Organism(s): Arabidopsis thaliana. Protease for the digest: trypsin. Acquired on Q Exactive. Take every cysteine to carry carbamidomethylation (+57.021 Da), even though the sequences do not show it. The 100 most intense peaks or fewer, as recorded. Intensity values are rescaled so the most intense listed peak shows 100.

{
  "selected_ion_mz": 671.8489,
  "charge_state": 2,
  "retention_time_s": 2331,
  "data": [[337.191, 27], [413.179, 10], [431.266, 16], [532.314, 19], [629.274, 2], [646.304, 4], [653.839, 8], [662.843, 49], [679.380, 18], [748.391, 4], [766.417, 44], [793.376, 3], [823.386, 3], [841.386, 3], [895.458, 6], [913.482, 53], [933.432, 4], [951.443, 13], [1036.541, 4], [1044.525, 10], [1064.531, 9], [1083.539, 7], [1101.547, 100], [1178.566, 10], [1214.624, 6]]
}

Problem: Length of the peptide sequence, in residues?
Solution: It has 12 residues.

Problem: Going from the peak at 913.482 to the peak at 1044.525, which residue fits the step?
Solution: The separation is 131.043, consistent with methionine (M) at residue mass 131.040.

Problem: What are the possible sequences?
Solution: QIGMFSFTGLNK - very high

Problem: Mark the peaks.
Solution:
* 431.266 = y4
* 532.314 = y5
* 646.304 = b6-H2O
* 662.843 = prec-H2O 2+
* 679.380 = y6
* 748.391 = y7-H2O
* 766.417 = y7
* 793.376 = b7-H2O
* 895.458 = y8-H2O
* 913.482 = y8
* 951.443 = b9-H2O
* 1044.525 = y9
* 1064.531 = b10-H2O
* 1083.539 = y10-H2O
* 1101.547 = y10
* 1178.566 = b11-H2O
* 1214.624 = y11

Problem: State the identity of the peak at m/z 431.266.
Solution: The peak at m/z 431.266 is assigned to y4, which represents the last 4 residues (GLNK), charge 1+.